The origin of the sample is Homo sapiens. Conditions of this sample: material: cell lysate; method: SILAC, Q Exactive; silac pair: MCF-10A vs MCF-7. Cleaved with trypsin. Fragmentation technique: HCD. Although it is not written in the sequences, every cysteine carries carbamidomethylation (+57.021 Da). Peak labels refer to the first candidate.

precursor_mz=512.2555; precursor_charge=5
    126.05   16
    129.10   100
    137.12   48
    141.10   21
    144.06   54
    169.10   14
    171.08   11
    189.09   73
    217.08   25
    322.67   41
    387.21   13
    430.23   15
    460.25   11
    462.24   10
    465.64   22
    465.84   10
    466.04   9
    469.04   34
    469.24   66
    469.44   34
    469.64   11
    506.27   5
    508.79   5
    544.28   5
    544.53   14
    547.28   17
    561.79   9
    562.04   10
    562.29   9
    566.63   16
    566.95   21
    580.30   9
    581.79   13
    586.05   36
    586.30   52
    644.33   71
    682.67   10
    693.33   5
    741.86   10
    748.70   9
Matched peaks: {"460.25": "y4", "547.28": "y5 +S", "644.33": "y6 +P", "322.67": "y6(2+)", "430.23": "y8(2+) +SK", "580.30": "y11(2+) +GKD", "387.21": "y11(3+)", "469.04": "y22(5+)", "217.08": "b2 +DT", "693.33": "y13-NH3(2+)", "469.24": "b9-NH3(2+)", "189.09": "a2"}
Top hit: DTPAKNAQKSNQN[+0.9840]GKDSKPSSTPR - weak, 60% / DTPAKN[+0.9840]AQKSNQNGKDSKPSSTPR - very weak, 10% / DTPAKNAQKSN[+0.9840]QNGKDSKPSSTPR - very weak, 10% / DTPAKNAQ[+0.9840]KSNQNGKDSKPSSTPR - very weak, 5%